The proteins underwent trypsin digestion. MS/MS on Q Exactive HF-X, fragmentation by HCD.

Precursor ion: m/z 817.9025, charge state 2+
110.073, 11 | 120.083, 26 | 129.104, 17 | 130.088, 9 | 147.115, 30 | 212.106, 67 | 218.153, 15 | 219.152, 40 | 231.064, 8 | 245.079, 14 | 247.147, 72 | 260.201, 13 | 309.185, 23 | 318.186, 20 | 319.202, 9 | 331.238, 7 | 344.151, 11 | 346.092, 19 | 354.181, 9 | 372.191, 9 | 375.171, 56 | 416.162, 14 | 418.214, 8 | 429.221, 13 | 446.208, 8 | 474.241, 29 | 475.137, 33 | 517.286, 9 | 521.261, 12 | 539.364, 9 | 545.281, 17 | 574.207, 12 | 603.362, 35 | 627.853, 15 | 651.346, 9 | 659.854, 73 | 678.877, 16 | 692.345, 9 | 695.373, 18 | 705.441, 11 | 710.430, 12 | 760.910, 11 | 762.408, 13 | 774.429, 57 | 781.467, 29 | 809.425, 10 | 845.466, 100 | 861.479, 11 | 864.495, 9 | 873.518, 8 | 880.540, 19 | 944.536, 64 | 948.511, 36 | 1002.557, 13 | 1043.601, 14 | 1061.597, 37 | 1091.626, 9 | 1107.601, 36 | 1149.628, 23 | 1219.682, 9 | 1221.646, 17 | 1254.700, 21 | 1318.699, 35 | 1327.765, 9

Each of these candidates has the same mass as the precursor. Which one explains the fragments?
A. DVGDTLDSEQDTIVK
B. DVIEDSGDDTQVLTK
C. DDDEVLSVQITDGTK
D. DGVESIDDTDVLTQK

Option: C; peptide: DDDEVLSVQITDGTK. How many b and y ions does each candidate match? 1 for A, 1 for B, 10 for C and 1 for D.

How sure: near certain, 99%
Explained peaks: y1 147.115 | y5 521.261 | y7 762.408 | y8 861.479 | y9 948.511 | y10 1061.597 | b2 231.064 | b3 346.092 | b4 475.137 | b5 574.207 | y1-H2O 129.104 | y1-NH3 130.088
Apparently also in the isolation window: VFAPNYVAGNPM[Oxidation]VLK, charge 2, m/z 818.44; its peaks: b2 247.147 | y2 260.201 | b3 318.186 | y5 603.362 | b6 692.345 | y7 774.429 | y8 845.466 | y9 944.536 | y10 1107.601 | y11 1221.646 | y12 1318.699